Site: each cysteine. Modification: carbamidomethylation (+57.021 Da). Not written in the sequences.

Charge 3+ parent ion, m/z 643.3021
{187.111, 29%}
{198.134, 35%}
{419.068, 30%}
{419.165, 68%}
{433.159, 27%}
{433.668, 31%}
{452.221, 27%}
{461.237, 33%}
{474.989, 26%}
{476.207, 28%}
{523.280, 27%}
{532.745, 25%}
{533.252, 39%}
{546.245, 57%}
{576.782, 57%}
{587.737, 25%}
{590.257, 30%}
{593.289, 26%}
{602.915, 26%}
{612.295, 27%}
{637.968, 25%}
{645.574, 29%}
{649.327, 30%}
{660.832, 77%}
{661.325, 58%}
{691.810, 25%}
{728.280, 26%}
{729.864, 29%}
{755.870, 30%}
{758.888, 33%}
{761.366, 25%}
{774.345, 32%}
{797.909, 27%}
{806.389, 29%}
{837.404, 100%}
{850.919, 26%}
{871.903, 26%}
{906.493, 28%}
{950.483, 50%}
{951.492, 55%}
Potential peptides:
#1 DDHTVCHLLFANQTEK (75%)
Observed mass: 1926.884 Da
Peak identities:
mz,ion
837.404,y7
950.483,y8
433.159,b7^2
546.245,b9^2
523.280,y9-18^2
951.492,y8+i

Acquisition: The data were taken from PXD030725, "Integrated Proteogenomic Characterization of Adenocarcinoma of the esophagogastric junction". Taxonomy: Homo sapiens. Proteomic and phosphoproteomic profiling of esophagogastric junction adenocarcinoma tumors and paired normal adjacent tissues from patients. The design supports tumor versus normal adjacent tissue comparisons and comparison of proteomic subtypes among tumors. Experimental condition: material: esophagogastric junction tissue. enzyme=trypsin. Instrument for these spectra: autoflex.